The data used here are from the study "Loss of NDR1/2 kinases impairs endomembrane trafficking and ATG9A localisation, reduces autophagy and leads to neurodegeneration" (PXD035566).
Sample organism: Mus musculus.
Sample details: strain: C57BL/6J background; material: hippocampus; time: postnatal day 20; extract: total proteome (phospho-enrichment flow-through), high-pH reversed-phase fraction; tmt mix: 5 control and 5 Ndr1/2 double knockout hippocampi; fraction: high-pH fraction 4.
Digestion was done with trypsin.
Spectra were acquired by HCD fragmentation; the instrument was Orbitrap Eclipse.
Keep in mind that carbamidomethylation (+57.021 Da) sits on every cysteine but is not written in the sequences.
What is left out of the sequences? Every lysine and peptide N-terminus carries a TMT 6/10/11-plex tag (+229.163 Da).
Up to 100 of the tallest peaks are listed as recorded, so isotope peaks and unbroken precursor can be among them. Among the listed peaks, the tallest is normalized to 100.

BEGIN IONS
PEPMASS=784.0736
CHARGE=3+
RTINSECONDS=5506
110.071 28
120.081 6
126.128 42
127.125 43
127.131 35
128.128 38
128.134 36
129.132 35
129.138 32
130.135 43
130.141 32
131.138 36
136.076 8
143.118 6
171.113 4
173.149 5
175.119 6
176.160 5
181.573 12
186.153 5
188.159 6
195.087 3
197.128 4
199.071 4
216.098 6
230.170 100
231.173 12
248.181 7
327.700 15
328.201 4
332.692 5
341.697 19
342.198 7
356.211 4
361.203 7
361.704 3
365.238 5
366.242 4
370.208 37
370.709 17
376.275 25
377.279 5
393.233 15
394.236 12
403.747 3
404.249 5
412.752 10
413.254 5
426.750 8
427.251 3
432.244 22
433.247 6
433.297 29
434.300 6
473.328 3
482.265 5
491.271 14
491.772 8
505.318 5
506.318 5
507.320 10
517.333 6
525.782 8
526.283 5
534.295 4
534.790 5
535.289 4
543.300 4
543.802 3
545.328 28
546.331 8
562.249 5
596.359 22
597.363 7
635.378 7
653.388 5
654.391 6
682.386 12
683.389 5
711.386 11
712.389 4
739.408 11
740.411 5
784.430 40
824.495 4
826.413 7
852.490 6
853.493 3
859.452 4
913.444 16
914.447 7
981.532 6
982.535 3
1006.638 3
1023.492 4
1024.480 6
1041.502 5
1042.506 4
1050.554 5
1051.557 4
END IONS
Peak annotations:
mz,ion
376.275,y1
433.297,y2
596.359,y3
711.386,y4
826.413,y5
913.444,y6
1041.502,y7
432.244,b1
545.328,b2
682.386,b3
341.697,b3²⁺
739.408,b4
370.208,b4²⁺
852.490,b5
426.750,b5²⁺
981.532,b6
491.271,b6²⁺
534.790,b7²⁺
1023.492,y7-H2O
1024.480,y7-NH3
332.692,b3-H2O²⁺
361.203,b4-H2O²⁺
482.265,b6-H2O²⁺
1050.554,b7-H2O
525.782,b7-H2O²⁺
404.249,a1
517.333,a2
654.391,a3
824.495,a5
143.118,GL-CO internal
171.113,GL internal
195.087,HG internal
216.098,SQ internal
110.071,Imm-H
136.076,Imm-Y
230.170,tag ion
126.128,tag reporter
127.125,tag reporter
127.131,tag reporter
128.128,tag reporter
128.134,tag reporter
129.132,tag reporter
129.138,tag reporter
130.135,tag reporter
130.141,tag reporter
131.138,tag reporter
231.173,tag ion+i
342.198,b3²⁺+i
361.704,b4-H2O²⁺+i
370.709,b4²⁺+i
377.279,y1+i
427.251,b5²⁺+i
433.247,b1+i
434.300,y2+i
491.772,b6²⁺+i
526.283,b7-H2O²⁺+i
535.289,b7²⁺+i
546.331,b2+i
597.363,y3+i
683.389,b3+i
712.389,y4+i
740.411,b4+i
853.493,b5+i
914.447,y6+i
982.535,b6+i
1042.506,y7+i
1051.557,b7-H2O+i
Likeliest peptide: W(ox)LHGLESQIQSDDYGK
Probability correct: 0.90
Modified residues: oxidation on W1
Mass error: -0.7 ppm
Explained intensity: 81%
Cleavages seen: 14 of 15
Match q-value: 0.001
From protein: Spectrin beta chain, non-erythrocytic 1 (Sptbn1, Q62261)
Location: 1395-1410
Stretches of unproven order: Q8-I9